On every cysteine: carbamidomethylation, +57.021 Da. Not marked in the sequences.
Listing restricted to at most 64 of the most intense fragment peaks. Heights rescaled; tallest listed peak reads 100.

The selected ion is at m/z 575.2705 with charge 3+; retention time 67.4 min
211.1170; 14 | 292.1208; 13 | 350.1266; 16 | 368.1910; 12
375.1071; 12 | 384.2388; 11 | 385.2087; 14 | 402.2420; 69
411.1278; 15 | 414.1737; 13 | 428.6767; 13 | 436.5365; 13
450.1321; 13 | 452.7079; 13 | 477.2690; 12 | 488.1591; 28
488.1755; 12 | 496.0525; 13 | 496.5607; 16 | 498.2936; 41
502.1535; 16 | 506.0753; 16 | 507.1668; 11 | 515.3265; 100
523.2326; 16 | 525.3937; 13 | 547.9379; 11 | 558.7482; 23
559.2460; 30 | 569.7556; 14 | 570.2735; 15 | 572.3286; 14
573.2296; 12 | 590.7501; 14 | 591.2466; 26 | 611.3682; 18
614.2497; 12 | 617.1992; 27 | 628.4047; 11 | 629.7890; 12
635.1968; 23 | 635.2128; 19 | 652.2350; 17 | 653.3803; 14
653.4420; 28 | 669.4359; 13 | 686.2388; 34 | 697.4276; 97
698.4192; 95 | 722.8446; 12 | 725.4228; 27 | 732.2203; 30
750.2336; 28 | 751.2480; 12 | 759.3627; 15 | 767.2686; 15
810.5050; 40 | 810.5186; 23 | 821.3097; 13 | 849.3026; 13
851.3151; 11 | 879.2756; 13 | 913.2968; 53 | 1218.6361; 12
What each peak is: -
Potential peptides: unassigned
Observed mass: 1722.790 Da

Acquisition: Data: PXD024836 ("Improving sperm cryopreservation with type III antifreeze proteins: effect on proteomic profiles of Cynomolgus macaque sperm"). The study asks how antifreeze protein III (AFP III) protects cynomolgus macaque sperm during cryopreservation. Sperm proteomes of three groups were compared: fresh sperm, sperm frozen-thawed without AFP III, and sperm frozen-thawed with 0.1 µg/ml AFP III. Protease for the digest: trypsin. Source instrument: timsTOF Pro.